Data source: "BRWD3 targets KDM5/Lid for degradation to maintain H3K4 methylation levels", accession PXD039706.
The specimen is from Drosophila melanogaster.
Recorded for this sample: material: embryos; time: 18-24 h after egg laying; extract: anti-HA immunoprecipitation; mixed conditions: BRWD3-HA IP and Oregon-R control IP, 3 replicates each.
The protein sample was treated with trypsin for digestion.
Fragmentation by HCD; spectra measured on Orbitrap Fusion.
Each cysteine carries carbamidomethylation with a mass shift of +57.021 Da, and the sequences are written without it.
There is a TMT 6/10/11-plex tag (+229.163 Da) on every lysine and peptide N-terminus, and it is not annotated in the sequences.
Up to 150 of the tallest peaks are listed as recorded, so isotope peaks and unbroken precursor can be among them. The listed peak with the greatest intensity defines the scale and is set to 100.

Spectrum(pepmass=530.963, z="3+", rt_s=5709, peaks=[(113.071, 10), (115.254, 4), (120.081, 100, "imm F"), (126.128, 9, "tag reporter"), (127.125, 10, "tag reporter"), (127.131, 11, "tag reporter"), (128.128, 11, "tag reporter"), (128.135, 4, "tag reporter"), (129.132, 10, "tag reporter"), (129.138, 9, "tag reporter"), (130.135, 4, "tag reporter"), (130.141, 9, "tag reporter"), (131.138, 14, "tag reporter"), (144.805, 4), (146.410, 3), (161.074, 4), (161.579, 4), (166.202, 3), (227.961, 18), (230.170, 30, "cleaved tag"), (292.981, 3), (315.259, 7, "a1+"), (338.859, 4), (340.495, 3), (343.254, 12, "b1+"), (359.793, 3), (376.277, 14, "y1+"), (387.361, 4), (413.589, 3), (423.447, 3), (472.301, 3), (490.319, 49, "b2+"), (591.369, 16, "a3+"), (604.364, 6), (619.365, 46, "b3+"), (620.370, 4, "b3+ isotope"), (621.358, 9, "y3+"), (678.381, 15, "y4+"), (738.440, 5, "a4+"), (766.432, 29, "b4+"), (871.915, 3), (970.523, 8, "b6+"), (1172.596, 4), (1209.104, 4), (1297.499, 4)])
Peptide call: IFEFFGMNK
ID confidence: almost certain
Cleavages seen: 7 of 8 | Observed mass: 1589.867 Da | Order not shown by the fragments: M7-N8